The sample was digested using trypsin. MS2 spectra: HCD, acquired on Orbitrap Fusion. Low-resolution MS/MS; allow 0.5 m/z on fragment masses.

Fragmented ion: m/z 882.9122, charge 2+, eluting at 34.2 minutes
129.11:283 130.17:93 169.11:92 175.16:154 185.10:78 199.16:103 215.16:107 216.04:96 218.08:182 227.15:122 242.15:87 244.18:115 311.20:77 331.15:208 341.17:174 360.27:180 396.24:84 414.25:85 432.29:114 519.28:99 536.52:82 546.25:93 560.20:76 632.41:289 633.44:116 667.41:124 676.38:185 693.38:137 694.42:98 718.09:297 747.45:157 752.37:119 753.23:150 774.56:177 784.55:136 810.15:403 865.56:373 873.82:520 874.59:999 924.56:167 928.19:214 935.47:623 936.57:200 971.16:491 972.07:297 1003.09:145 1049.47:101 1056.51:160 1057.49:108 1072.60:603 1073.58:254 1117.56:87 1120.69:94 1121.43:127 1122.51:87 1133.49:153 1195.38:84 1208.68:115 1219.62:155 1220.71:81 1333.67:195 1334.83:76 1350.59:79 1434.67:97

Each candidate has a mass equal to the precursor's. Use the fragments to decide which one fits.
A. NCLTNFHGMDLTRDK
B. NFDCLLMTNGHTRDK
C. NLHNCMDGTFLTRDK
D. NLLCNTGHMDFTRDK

A: NCLTNFHGMDLTRDK. The b and y ion matches total 20 for A, 6 for B, 6 for C and 5 for D.

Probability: 99%
Identified fragments: 519.28 = y4 | 632.41 = y5 | 747.45 = y6 | 935.47 = y8 | 1072.60 = y9 | 1219.62 = y10 | 1333.67 = y11 | 667.41 = y11++ | 1434.67 = y12 | 718.09 = y12++ | 774.56 = y13++ | 218.08 = b2 | 331.15 = b3 | 432.29 = b4 | 546.25 = b5 | 693.38 = b6 | 1133.49 = b10 | 752.37 = b13++ | 810.15 = b14++ | 129.11 = y1-H2O | 244.18 = y2-H2O | 414.25 = b4-H2O | 676.38 = b6-NH3 | 873.82 = precursor-H2O++ | 633.44 = y5 isotope | 936.57 = y8 isotope | 1073.58 = y9 isotope | 1220.71 = y10 isotope | 1334.83 = y11 isotope